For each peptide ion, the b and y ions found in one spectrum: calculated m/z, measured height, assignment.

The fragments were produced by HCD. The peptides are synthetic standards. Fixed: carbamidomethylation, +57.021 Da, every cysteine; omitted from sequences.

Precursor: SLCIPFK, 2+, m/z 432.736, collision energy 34
<pre>
147.113 = 236 <y1>
201.123 = 124 <b2>
294.181 = 219 <y2>
361.154 = 59 <b3>
391.234 = 999 <y3>
504.318 = 80 <y4>
571.291 = 21 <b5>
664.349 = 189 <y5>
</pre>

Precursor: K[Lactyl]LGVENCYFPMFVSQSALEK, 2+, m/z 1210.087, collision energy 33
<pre>
147.113 = 148 <y1>
276.155 = 88 <y2>
314.207 = 506 <b2>
371.229 = 999 <b3>
389.239 = 198 <y3>
460.277 = 154 <y4>
547.309 = 159 <y5>
762.399 = 636 <y7>
1008.536 = 109 <y9>
1236.629 = 713 <y11>
1383.698 = 183 <y12>
</pre>

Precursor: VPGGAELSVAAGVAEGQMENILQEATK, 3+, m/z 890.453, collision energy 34
<pre>
147.113 = 392 <y1>
197.128 = 117 <b2>
248.160 = 237 <y2>
319.198 = 419 <y3>
448.240 = 421 <y4>
511.251 = 185 <b6>
576.299 = 508 <y5>
624.335 = 103 <b7>
689.383 = 780 <y6>
711.367 = 277 <b8>
802.467 = 130 <y7>
810.436 = 347 <b9>
881.473 = 320 <b10>
916.510 = 355 <y8>
952.510 = 214 <b11>
1009.531 = 999 <b12>
1045.552 = 496 <y9>
1108.600 = 221 <b13>
1176.593 = 421 <y10>
1304.651 = 113 <y11>
1361.673 = 418 <y12>
1490.716 = 143 <y13>
1561.753 = 119 <y14>
</pre>

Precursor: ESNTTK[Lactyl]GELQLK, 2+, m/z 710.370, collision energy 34
<pre>
147.113 = 357 <y1>
217.082 = 68 <b2>
260.197 = 330 <y2>
331.125 = 43 <b3>
388.255 = 202 <y3>
432.173 = 36 <b4>
444.263 = 51 <y7(2+)>
494.787 = 36 <y8(2+)>
501.340 = 277 <y4>
545.311 = 18 <y9(2+)>
630.382 = 89 <y5>
687.404 = 999 <y6>
733.336 = 18 <b6>
887.520 = 735 <y7>
988.567 = 561 <y8>
1089.615 = 212 <y9>
1203.658 = 59 <y10>
</pre>

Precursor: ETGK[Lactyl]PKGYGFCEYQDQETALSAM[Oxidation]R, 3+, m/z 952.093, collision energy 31
<pre>
175.119 = 434 <y1>
231.098 = 75 <b2>
288.119 = 17 <b3>
297.157 = 38 <y5(2+)>
322.154 = 248 <y2>
393.191 = 256 <y3>
480.223 = 999 <y4>
488.235 = 7 <b4>
569.282 = 97 <b10(2+)>
593.308 = 653 <y5>
633.293 = 33 <y11(2+)>
664.345 = 458 <y6>
713.383 = 99 <b6>
714.825 = 62 <y12(2+)>
765.392 = 799 <y7>
770.404 = 142 <b7>
894.435 = 456 <y8>
916.893 = 20 <b15(2+)>
933.468 = 120 <b8>
990.489 = 98 <b9>
1022.494 = 214 <y9>
1137.521 = 709 <y10>
1184.023 = 22 <y20(2+)>
1265.579 = 189 <y11>
1267.063 = 7 <b22(2+)>
1297.588 = 22 <b11>
1312.591 = 20 <y22(2+)>
1428.642 = 99 <y12>
1557.685 = 7 <y13>
1589.694 = 8 <b13>
</pre>